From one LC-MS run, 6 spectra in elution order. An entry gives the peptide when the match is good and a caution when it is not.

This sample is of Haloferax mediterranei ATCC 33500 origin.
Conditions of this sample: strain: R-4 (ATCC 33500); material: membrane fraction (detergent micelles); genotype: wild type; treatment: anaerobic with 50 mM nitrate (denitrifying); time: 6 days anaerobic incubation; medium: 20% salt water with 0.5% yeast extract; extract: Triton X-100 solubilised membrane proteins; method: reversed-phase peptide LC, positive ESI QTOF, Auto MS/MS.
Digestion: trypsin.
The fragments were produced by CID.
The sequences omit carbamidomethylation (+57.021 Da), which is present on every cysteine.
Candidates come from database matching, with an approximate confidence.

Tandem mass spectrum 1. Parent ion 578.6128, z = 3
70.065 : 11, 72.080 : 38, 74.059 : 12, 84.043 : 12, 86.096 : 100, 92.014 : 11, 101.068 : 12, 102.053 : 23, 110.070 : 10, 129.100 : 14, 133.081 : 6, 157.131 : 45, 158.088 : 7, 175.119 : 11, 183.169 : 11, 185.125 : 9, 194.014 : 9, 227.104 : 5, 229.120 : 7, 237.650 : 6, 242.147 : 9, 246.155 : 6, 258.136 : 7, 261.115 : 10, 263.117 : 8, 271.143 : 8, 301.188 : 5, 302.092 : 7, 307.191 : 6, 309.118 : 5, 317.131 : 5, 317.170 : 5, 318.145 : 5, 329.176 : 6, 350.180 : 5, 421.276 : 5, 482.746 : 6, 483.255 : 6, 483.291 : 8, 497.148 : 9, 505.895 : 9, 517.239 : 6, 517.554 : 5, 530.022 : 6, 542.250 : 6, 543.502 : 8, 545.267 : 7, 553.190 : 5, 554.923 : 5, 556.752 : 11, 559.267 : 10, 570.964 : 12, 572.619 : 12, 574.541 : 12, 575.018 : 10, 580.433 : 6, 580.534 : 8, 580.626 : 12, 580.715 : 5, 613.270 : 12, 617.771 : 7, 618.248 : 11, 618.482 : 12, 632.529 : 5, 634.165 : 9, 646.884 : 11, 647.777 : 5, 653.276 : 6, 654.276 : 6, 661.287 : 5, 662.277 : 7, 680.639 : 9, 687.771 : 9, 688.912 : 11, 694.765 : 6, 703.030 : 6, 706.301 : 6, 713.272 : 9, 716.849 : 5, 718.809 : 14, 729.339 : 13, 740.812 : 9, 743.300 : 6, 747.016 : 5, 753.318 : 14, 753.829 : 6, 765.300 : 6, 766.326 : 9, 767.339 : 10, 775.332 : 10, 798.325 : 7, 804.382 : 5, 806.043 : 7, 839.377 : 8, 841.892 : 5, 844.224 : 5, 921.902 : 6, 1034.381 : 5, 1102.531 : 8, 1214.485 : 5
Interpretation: no confident match
Observed mass: 1732.817 Da

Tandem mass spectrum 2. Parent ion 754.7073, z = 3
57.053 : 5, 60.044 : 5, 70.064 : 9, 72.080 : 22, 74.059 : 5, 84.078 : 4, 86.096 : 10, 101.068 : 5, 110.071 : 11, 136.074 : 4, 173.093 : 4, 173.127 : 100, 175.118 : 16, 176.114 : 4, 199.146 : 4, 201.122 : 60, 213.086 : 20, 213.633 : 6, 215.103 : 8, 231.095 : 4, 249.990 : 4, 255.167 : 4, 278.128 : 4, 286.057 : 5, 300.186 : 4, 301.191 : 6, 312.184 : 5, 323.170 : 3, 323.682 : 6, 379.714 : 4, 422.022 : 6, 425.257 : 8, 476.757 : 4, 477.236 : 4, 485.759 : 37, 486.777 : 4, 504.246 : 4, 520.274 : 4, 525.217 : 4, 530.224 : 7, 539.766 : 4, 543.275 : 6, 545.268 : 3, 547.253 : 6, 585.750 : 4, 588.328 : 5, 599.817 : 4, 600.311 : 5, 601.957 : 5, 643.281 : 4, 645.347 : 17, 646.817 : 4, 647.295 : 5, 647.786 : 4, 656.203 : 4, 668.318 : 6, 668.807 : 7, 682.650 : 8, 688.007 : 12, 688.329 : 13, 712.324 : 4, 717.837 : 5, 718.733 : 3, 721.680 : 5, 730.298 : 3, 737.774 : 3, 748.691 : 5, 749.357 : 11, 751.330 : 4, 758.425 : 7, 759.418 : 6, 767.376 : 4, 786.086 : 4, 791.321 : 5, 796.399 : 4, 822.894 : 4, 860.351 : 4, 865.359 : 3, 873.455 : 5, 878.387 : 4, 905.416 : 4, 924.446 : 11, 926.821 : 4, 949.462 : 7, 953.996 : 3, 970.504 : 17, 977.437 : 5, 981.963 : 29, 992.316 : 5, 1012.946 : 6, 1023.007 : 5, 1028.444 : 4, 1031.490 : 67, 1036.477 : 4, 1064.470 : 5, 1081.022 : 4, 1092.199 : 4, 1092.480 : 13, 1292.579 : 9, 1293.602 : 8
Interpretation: TVVDGEQVVDLDPDIGYLHR plus a sodium ion in place of a proton (+21.982 Da), site not determined
How sure: probable, 90%
Protein: NADH dehydrogenase, subunit CD (Ubiquinone) (nuoCD, I3R386)
Observed mass: 2261.100 Da
What each peak is:
| m/z | ion |
|---|---|
| 175.118 | y1+ |
| 312.184 | y2+ |
| 425.257 | y3+ |
| 588.328 | y4+ |
| 645.347 | y5+ |
| 323.170 | y5++ |
| 758.425 | y6+ |
| 379.714 | y6++ |
| 873.455 | y7+ |
| 970.504 | y8+ |
| 485.759 | y8++ |
| 543.275 | y9++ |
| 599.817 | y10++ |
| 668.318 | y11++ |
| 717.837 | y12++ |
| 767.376 | y13++ |
| 924.446 | y16++ |
| 981.963 | y17++ |
| 1031.490 | y18++ |
| 1081.022 | y19++ |
| 201.122 | b2+ |
| 300.186 | b3+ |
| 1064.470 | b10+ |
| 1292.579 | b12+ |
| 476.757 | y8-H2O++ |
| 477.236 | y8-NH3++ |
| 822.894 | y14-NH3++ |
| 712.324 | b7-NH3+ |
| 74.059 | a1+ |
| 173.127 | a2+ |
| 748.691 | prec-H2O+++ |
| 213.086 | int(DP) |
| 215.103 | int(VD) |
| 70.064 | immonium P |
| 72.080 | immonium V |
| 86.096 | immonium L/I |
| 110.071 | immonium H |
| 136.074 | immonium Y |

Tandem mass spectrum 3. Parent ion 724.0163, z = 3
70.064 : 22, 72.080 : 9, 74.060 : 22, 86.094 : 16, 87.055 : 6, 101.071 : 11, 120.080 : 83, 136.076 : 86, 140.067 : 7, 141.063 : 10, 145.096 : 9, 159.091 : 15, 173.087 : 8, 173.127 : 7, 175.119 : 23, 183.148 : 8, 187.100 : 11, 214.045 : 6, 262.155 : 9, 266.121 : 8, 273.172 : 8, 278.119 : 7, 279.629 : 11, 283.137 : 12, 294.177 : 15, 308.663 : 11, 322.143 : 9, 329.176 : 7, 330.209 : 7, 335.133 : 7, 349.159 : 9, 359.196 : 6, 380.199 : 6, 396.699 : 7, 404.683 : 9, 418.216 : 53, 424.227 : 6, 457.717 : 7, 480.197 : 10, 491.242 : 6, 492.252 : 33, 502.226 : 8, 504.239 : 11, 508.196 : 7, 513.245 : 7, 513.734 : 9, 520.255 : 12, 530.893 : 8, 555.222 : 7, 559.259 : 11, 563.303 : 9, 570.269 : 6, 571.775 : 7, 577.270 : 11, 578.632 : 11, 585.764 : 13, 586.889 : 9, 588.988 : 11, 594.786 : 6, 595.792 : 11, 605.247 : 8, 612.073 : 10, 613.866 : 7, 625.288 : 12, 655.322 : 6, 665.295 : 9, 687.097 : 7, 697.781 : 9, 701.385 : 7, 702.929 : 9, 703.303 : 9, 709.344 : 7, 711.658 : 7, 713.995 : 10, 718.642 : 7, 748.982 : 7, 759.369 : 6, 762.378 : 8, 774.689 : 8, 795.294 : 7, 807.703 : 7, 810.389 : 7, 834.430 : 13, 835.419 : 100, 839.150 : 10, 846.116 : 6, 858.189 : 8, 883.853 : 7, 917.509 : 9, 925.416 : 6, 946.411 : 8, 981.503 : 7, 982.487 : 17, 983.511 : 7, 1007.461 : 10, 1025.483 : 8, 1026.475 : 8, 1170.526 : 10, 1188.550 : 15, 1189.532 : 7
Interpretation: LSWHAGGTGGTYFPLSN(deam)EFK
How sure: likely, 80%
Observed mass: 2169.027 Da
What each peak is:
| m/z | ion |
|---|---|
| 74.060 | y1++ |
| 294.177 | y2+ |
| 625.288 | y5+ |
| 835.419 | y7+ |
| 418.216 | y7++ |
| 982.487 | y8+ |
| 709.344 | b7+ |
| 810.389 | b8+ |
| 1025.483 | b11+ |
| 513.245 | b11++ |
| 1188.550 | b12+ |
| 594.786 | b12++ |
| 396.699 | b8-H2O++ |
| 1007.461 | b11-H2O+ |
| 504.239 | b11-H2O++ |
| 1170.526 | b12-H2O+ |
| 585.764 | b12-H2O++ |
| 173.127 | a2+ |
| 322.143 | int(GTY) |
| 70.064 | immonium P |
| 86.094 | immonium L/I |
| 120.080 | immonium F |
| 136.076 | immonium Y |
| 159.091 | immonium W |

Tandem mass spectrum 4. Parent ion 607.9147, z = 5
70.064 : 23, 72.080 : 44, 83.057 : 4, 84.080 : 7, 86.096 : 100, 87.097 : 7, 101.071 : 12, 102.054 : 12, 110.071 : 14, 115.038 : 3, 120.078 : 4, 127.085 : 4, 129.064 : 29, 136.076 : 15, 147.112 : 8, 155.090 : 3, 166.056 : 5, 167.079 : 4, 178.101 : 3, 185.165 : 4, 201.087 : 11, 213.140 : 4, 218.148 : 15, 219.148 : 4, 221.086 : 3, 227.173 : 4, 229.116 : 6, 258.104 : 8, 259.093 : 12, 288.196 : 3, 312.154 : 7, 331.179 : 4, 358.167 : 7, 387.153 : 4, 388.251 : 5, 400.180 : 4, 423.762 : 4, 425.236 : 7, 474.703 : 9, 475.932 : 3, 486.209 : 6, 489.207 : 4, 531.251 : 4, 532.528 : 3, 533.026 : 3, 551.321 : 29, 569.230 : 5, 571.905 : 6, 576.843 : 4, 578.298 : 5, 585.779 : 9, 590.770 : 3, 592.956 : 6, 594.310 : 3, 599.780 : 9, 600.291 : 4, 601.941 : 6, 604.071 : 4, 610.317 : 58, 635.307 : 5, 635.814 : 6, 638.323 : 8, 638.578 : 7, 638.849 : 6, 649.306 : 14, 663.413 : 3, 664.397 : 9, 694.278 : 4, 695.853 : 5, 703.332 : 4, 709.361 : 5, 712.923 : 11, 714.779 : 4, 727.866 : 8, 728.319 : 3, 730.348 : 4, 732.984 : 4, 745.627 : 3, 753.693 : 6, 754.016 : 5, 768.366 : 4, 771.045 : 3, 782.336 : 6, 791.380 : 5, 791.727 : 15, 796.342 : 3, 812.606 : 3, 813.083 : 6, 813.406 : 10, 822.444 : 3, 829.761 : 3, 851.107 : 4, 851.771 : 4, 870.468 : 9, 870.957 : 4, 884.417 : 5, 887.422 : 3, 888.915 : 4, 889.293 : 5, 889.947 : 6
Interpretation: GAEEVIPVDIHVPGCPPRPEALIYGIAK, carrying a calcium ion in place of two protons (+37.947 Da) at an undetermined site
How sure: possible, 40%
Observed mass: 3034.537 Da
What each peak is:
| m/z | ion |
|---|---|
| 147.112 | y1+ |
| 218.148 | y2+ |
| 388.251 | y4+ |
| 551.321 | y5+ |
| 664.397 | y6+ |
| 712.923 | y13++ |
| 813.083 | y22+++ |
| 129.064 | b2+ |
| 258.104 | b3+ |
| 387.153 | b4+ |
| 599.780 | b11++ |
| 649.306 | b12++ |
| 753.693 | b21+++ |
| 791.380 | b22+++ |
| 590.770 | b11-H2O++ |
| 101.071 | a2+ |
| 201.087 | int(AE) |
| 227.173 | int(LI) |
| 229.116 | int(EV) |
| 259.093 | int(EE) |
| 70.064 | immonium P |
| 72.080 | immonium V |
| 84.080 | immonium K-NH3 |
| 86.096 | immonium L/I |
| 102.054 | immonium E |
| 110.071 | immonium H |
| 136.076 | immonium Y |

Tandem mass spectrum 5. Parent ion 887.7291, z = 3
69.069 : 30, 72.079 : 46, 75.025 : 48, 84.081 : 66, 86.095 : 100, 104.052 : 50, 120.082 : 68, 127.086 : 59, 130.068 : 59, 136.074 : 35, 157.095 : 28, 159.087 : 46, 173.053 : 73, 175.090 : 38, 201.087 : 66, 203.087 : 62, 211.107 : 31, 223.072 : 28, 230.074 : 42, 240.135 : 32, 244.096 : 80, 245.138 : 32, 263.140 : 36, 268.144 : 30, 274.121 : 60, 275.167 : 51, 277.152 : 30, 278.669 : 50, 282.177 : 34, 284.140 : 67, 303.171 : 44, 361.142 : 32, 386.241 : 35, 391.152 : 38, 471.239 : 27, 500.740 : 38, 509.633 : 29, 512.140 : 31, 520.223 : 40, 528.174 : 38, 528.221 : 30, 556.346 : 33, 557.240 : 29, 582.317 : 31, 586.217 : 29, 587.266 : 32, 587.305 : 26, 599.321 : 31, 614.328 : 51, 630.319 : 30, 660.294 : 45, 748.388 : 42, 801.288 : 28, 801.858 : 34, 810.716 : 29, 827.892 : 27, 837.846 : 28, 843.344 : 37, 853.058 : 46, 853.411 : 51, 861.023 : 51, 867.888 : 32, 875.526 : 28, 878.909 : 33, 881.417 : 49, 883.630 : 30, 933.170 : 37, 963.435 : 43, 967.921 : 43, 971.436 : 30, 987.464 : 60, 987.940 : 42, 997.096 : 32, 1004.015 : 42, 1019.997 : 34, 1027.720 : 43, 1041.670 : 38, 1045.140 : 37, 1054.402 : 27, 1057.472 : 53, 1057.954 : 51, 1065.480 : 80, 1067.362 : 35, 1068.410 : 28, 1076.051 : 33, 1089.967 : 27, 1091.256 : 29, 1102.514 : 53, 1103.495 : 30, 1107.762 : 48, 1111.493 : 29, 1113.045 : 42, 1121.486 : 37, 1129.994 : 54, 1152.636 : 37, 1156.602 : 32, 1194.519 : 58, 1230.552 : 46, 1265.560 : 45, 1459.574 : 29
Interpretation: MAAEEGVEMLVDYVDSDNDPALQK with a sodium ion in place of a proton (+21.982 Da); the site is not settled
How sure: unlikely, 35%
Observed mass: 2660.165 Da
What each peak is:
| m/z | ion |
|---|---|
| 275.167 | y2+ |
| 556.346 | y5+ |
| 278.669 | y5++ |
| 987.464 | y9+ |
| 1102.514 | y10+ |
| 1065.480 | y19++ |
| 1129.994 | y20++ |
| 1194.519 | y21++ |
| 1265.560 | y23++ |
| 203.087 | b2+ |
| 274.121 | b3+ |
| 1121.486 | y20-NH3++ |
| 175.090 | a2+ |
| 282.177 | int(PAL) |
| 72.079 | immonium V |
| 84.081 | immonium K-NH3 |
| 86.095 | immonium L/I |
| 104.052 | immonium M |
| 136.074 | immonium Y |

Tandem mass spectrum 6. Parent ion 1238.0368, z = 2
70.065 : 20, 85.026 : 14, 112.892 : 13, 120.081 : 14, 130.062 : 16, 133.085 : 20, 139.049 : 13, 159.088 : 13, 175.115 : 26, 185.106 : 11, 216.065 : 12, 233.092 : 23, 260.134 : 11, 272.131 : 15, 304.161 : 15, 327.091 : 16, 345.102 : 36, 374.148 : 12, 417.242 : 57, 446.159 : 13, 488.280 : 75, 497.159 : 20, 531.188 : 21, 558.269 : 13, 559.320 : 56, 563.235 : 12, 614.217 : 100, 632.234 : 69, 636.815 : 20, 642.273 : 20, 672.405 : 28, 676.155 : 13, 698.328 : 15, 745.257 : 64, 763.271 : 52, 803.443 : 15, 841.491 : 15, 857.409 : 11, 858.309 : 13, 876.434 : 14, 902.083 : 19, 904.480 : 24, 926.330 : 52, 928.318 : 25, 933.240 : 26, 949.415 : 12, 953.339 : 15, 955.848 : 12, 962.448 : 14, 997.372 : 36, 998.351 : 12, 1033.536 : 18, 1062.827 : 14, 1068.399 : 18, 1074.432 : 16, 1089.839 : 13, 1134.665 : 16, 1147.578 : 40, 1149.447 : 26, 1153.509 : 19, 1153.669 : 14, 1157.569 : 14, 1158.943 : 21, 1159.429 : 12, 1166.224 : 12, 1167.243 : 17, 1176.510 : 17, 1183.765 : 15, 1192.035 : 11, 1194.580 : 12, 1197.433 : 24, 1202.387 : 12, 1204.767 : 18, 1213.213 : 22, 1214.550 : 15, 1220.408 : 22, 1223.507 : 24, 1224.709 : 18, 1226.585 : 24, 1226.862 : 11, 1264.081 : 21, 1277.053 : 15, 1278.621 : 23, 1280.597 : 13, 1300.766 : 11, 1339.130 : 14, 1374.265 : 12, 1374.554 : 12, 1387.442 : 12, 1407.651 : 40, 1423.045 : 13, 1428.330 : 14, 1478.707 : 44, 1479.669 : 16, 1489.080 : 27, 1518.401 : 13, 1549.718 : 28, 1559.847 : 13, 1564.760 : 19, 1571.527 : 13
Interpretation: (carb)-GDEWTMYAAEMNETMLAALER
How sure: probable, 90%
Calculated mass: 2474.0552 Da
Protein: Poly(3-hydroxyalkanoate) polymerase subunit PhaE (phaE, I3R9Z3)
Observed mass: 2474.059 Da
What each peak is:
| m/z | ion |
|---|---|
| 304.161 | y2+ |
| 417.242 | y3+ |
| 488.280 | y4+ |
| 559.320 | y5+ |
| 672.405 | y6+ |
| 803.443 | y7+ |
| 904.480 | y8+ |
| 1033.536 | y9+ |
| 1147.578 | y10+ |
| 1278.621 | y11+ |
| 1407.651 | y12+ |
| 1478.707 | y13+ |
| 1549.718 | y14+ |
| 216.065 | b2+ |
| 345.102 | b3+ |
| 531.188 | b4+ |
| 632.234 | b5+ |
| 763.271 | b6+ |
| 926.330 | b7+ |
| 997.372 | b8+ |
| 1068.399 | b9+ |
| 1197.433 | b10+ |
| 327.091 | b3-H2O+ |
| 614.217 | b5-H2O+ |
| 745.257 | b6-H2O+ |